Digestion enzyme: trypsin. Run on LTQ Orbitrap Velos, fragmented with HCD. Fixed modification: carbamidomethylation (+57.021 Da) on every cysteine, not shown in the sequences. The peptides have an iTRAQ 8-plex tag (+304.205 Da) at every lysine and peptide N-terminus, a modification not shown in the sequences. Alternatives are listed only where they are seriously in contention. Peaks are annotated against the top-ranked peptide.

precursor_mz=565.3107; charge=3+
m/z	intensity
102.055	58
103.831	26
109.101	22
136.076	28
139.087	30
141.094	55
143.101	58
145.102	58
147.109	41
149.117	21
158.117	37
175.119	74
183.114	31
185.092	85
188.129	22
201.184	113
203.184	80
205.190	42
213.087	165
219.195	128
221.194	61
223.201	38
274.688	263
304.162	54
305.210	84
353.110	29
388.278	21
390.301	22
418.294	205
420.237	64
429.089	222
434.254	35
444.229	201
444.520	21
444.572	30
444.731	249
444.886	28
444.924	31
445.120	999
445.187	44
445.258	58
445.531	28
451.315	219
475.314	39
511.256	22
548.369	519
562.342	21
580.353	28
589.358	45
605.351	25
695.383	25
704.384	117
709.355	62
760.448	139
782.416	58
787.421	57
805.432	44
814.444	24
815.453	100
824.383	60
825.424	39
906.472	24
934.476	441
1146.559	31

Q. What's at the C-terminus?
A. Lysine, written K.

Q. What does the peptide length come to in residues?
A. It contains 10 residues.

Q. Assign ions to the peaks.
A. y2 at 548.369 | b6 at 934.476 | y2^2 at 274.688 | y1 at 451.315 | b1 at 418.294 | y4 at 760.448 | b4 at 704.384 | whole tag at 305.210 | immonium E at 102.055 | b5-18 at 787.421 | b3 at 589.358 | b5 at 805.432 | b2 at 475.314 | b8 at 1146.559 | a6 at 906.472 | a1 at 390.301

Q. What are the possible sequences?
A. IGNDTEPDPK (high)

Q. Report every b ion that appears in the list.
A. b1, b2, b3, b4, b5, b6 and b8.

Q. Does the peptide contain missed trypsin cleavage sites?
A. No missed cleavages.